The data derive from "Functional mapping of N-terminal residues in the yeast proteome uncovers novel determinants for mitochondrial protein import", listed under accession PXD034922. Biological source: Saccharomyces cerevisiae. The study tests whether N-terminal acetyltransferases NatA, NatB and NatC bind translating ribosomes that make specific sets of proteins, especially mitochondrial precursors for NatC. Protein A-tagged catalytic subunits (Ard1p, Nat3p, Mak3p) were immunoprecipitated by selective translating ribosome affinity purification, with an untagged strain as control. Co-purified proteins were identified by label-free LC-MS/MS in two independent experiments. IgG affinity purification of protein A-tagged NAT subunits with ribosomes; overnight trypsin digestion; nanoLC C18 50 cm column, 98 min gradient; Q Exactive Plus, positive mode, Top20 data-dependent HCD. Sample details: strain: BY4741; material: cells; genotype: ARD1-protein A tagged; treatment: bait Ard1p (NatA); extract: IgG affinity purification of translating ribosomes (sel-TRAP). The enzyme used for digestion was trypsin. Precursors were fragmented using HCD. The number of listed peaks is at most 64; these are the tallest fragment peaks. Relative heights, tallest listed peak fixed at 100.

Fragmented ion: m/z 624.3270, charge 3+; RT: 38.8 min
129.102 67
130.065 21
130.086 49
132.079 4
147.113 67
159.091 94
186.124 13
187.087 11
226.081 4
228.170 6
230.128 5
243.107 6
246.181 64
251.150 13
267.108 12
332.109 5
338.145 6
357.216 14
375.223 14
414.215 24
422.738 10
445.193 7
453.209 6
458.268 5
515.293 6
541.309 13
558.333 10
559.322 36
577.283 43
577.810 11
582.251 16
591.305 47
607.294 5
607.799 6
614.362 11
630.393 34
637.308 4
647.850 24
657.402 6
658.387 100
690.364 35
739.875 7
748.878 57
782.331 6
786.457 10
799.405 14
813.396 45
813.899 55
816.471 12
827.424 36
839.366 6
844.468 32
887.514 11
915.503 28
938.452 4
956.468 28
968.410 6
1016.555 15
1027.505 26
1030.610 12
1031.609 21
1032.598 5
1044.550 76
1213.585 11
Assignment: RSLTTVWAEHLSDEVK [near certain, 99%]
PTMs: none
Chemical formula: C82H131N23O27
Matched intensity: 85%
Bond coverage: 11 of 15
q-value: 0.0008
Taxon: Saccharomyces cerevisiae
Observed mass: 1869.959 Da
Cleavage: one end was not made by the enzyme
Interpreted peaks:
129.102 67 y1-H2O
130.065 21 n/a
130.086 49 y1-NH3
132.079 4 n/a
147.113 67 y1
159.091 94 immonium W
186.124 13 n/a
187.087 11 n/a
226.081 4 n/a
228.170 6 y2-H2O
230.128 5 n/a
243.107 6 n/a
246.181 64 y2
251.150 13 internal-HL
267.108 12 internal-EH
332.109 5 internal-SDE
338.145 6 internal-AEH
357.216 14 y3-H2O
375.223 14 y3
414.215 24 y7(2+)
422.738 10 b7(2+)
445.193 7 internal-LSDE
453.209 6 internal-HLSD
458.268 5 b4
515.293 6 n/a
541.309 13 b5-H2O
558.333 10 n/a
559.322 36 b5
577.283 43 y5
577.810 11 n/a
582.251 16 n/a
591.305 47 b10(2+)
607.294 5 y10(2+)
607.799 6 y10(2+)+i
614.362 11 n/a
630.393 34 a6
637.308 4 n/a
647.850 24 b11(2+)
657.402 6 n/a
658.387 100 b6
690.364 35 y6
739.875 7 b13-H2O(2+)
748.878 57 b13(2+)
782.331 6 n/a
786.457 10 n/a
799.405 14 n/a
813.396 45 b14(2+)
813.899 55 b14(2+)+i
816.471 12 a7
827.424 36 y7
839.366 6 n/a
844.468 32 b7
887.514 11 n/a
915.503 28 b8
938.452 4 y8-H2O
956.468 28 y8
968.410 6 n/a
1016.555 15 a9
1027.505 26 y9
1030.610 12 n/a
1031.609 21 n/a
1032.598 5 n/a
1044.550 76 b9
1213.585 11 y10